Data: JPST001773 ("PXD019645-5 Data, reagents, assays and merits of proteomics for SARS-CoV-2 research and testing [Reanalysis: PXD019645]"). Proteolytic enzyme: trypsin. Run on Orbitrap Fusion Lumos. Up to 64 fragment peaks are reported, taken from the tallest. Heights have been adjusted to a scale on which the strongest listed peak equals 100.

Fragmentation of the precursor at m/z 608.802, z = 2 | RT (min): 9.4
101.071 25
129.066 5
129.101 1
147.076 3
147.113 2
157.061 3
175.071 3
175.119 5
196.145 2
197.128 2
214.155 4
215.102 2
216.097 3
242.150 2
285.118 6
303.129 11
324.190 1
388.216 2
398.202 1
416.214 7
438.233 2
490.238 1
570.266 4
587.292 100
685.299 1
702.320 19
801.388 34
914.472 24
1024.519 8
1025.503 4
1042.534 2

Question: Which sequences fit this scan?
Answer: SSQIVDPWER
How sure: very strong, 99%
Alternative assignments: none close

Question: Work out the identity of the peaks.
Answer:
mz,ion
101.071,imm Q
147.076,a2
157.061,b2-H2O
175.071,b2
175.119,y1
214.155,internal QI-CO
215.102,internal VD
216.097,internal SQ
242.150,internal QI
285.118,b3-H2O
303.129,b3
388.216,a4
398.202,b4-H2O
416.214,b4
490.238,y3
570.266,y4-NH3
587.292,y4
685.299,y5-NH3
702.320,y5
801.388,y6
914.472,y7
1024.519,y8-H2O
1025.503,y8-NH3
1042.534,y8